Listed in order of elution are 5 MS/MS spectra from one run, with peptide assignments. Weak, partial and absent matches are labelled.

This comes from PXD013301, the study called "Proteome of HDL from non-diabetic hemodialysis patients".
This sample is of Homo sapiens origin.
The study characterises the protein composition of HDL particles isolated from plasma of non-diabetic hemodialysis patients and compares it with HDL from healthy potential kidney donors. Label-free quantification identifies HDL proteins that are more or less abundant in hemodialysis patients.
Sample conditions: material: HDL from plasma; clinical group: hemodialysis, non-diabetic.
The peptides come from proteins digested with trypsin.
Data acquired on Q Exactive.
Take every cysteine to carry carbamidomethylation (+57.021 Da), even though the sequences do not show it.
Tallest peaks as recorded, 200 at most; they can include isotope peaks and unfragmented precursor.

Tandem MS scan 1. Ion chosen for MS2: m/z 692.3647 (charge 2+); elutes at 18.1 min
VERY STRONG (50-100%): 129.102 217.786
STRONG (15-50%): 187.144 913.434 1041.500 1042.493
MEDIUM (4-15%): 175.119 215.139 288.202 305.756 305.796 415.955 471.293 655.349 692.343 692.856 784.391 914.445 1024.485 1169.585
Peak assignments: 175.12 y1; 288.20 y2; 655.35 y5; 784.39 y6; 913.43 y7; 1041.50 y8; 1169.59 y9; 215.14 b2; 471.29 b4; 187.14 a2; 914.45 y7 M+1
Candidates:
  TLKQEEETHIR [secure, 99%]
From protein: Platelet-activating factor acetylhydrolase (PLA2G7, Q13093) | Position in protein: 208-218

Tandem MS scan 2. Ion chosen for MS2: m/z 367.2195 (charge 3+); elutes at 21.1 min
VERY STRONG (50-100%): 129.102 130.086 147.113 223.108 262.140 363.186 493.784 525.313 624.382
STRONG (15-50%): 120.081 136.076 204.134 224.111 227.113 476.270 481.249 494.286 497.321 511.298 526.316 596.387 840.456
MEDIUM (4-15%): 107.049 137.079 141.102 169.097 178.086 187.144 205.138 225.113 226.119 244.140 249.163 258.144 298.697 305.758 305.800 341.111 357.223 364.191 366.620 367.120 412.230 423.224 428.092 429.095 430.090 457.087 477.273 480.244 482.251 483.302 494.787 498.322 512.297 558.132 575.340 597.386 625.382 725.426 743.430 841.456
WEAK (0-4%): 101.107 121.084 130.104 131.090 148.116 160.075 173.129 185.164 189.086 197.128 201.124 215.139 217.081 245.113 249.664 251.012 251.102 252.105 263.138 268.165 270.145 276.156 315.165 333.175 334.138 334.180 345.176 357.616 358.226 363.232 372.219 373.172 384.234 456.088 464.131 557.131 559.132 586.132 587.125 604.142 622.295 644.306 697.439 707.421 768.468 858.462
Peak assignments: 147.11 y1; 262.14 y2; 363.19 y3; 476.27 y4; 575.34 y5; 743.43 y7; 372.22 y7++; 493.78 y9++; 201.12 b2; 357.22 b3; 525.31 b5; 624.38 b6; 129.10 y1-H2O; 130.09 y1-NH3; 245.11 y2-NH3; 345.18 y3-H2O; 173.13 a2; 497.32 a5; 596.39 a6; 141.10 internal PA-CO; 169.10 internal PA; 187.14 internal IT-CO; 189.09 internal TD-CO; 197.13 internal IT-H2O; 215.14 internal IT; 217.08 internal TD; 244.14 internal SR; 268.17 internal PAV; 412.23 internal SRPA; 101.11 Imm-K; 130.10 y1-H2O M+1; 131.09 y1-NH3 M+1; 148.12 y1 M+1; 358.23 b3 M+1; 364.19 y3 M+1; 477.27 y4 M+1; 494.29 y9++ M+1; 494.79 y9++ M+2; 498.32 a5 M+1; 526.32 b5 M+1; 597.39 a6 M+1; 625.38 b6 M+1
Candidates:
  LSRPAVITDK [secure, 99%]
From protein: Apolipoprotein(a) (LPA, P08519) | Position in protein: 1910-1919

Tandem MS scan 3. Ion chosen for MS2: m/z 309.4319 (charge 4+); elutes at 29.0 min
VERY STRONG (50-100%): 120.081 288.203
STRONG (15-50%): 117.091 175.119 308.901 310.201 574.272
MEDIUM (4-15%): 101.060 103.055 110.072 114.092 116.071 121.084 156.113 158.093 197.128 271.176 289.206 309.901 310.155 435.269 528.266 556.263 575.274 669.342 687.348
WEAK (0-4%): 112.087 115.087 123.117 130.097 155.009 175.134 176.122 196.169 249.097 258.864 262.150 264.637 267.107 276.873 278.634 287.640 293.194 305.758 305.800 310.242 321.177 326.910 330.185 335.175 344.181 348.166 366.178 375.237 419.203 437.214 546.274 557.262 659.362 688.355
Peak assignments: 175.12 y1; 288.20 y2; 435.27 y3; 267.11 b2; 366.18 b3; 437.21 b4; 574.27 b5; 287.64 b5++; 687.35 b6; 344.18 b6++; 158.09 y1-NH3; 271.18 y2-NH3; 249.10 b2-H2O; 348.17 b3-H2O; 419.20 b4-H2O; 556.26 b5-H2O; 278.63 b5-H2O++; 669.34 b6-H2O; 335.18 b6-H2O++; 546.27 a5; 659.36 a6; 110.07 Imm-H; 112.09 Imm-R-NH3; 120.08 Imm-F; 121.08 Imm-F M+1; 176.12 y1 M+1; 289.21 y2 M+1; 557.26 b5-H2O M+1; 575.27 b5 M+1; 688.36 b6 M+1
Candidates:
  EHVAHLLFLR [secure, 99%]
From protein: Alpha-1-acid glycoprotein 2 (ORM2, P19652) | Position in protein: 114-123

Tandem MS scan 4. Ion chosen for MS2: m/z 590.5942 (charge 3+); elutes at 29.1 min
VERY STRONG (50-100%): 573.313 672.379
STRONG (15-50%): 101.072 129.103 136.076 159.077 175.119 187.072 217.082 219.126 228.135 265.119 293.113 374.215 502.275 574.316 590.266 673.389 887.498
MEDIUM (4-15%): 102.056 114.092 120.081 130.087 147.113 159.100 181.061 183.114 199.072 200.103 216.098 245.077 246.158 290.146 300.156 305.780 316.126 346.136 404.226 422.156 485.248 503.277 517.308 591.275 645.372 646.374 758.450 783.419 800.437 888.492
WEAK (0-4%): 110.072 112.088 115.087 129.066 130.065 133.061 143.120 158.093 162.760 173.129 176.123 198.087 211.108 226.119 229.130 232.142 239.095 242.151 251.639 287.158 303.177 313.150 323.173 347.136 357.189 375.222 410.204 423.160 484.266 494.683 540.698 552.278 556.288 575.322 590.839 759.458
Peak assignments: no ion series assigned
Candidates: unassigned

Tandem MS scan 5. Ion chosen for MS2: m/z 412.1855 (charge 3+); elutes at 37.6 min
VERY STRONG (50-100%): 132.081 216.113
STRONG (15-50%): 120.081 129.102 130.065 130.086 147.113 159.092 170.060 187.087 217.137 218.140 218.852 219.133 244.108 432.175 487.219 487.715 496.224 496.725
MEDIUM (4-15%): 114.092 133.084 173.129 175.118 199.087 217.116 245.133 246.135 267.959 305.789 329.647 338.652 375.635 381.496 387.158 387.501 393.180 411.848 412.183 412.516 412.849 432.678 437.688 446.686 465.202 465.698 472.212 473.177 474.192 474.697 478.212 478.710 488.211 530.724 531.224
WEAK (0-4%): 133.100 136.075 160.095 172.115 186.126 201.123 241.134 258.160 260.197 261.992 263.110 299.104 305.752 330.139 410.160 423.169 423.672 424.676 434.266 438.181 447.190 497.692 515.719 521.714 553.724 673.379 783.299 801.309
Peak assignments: no ion series assigned
Candidates: not identified